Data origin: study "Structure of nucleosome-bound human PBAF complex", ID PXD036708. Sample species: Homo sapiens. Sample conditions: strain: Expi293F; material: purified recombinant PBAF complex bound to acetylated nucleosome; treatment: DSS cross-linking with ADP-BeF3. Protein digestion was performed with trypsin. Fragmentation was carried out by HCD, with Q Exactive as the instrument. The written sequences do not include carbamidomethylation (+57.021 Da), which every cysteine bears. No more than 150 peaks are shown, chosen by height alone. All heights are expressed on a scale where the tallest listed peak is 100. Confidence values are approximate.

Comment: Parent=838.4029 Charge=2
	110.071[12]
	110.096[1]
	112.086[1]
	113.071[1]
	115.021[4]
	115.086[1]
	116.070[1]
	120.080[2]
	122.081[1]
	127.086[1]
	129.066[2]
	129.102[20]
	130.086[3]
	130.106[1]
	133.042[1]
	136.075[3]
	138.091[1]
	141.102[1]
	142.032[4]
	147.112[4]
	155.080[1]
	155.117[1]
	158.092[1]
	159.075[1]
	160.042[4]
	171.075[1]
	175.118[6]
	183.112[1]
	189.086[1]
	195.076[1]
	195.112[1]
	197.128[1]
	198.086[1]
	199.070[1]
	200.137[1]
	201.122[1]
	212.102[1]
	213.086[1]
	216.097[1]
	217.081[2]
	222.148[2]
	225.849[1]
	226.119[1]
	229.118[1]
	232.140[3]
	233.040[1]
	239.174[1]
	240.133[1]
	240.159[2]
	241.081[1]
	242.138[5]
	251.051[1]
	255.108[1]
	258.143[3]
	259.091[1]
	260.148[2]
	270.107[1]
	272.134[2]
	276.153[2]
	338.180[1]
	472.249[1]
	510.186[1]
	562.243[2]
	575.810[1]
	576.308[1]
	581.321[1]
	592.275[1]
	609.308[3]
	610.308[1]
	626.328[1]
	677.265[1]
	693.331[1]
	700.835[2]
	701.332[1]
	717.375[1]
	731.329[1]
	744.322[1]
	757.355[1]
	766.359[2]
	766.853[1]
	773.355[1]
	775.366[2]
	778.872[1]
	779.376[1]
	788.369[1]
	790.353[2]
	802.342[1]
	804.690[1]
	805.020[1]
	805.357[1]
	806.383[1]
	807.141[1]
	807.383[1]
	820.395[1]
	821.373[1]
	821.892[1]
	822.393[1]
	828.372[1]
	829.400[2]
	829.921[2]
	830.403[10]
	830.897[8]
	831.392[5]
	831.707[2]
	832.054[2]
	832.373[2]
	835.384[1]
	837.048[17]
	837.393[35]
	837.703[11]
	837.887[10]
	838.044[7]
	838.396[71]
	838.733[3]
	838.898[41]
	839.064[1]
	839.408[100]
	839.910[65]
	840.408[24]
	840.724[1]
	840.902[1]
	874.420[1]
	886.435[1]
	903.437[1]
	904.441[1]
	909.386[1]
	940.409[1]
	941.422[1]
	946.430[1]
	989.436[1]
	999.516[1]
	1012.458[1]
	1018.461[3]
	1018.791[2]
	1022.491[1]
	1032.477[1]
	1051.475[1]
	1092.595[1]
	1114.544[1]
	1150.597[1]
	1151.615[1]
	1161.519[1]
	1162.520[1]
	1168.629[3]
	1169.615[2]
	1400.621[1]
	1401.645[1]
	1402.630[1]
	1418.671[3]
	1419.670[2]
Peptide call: KASEVEEILDGNDEK
Certainty: highly likely, 90%
Alternatives: -
Modified residues: none
Precursor error: -2.1 ppm
Cleavages seen: 9 of 14
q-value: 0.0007
Protein match: SWI/SNF-related matrix-associated actin-dependent regulator of chromatin subfamily B member 1 (SMARCB1, Q12824)
Position in protein: 92-106
Taxon: Homo sapiens
Precursor neutral mass: 1674.791 Da
Residues whose order the peaks leave open: K1-A2, S3-V5, G11-D13
Interpreted peaks:
147.112,y1
276.153,y2
562.243,y5
677.265,y6
790.353,y7
903.437,y8
1032.477,y9
1161.519,y10
200.137,b2
773.355,b7
886.435,b8
999.516,b9
1114.544,b10
1400.621,b13
700.835,b13++
129.102,y1-H2O
130.086,y1-NH3
258.143,y2-H2O
183.112,b2-NH3
829.400,parent-H2O++
838.396,parent++
130.106,y1-H2O 13C
701.332,b13++ 13C
838.898,parent++ 13C
904.441,y8 13C
1162.520,y10 13C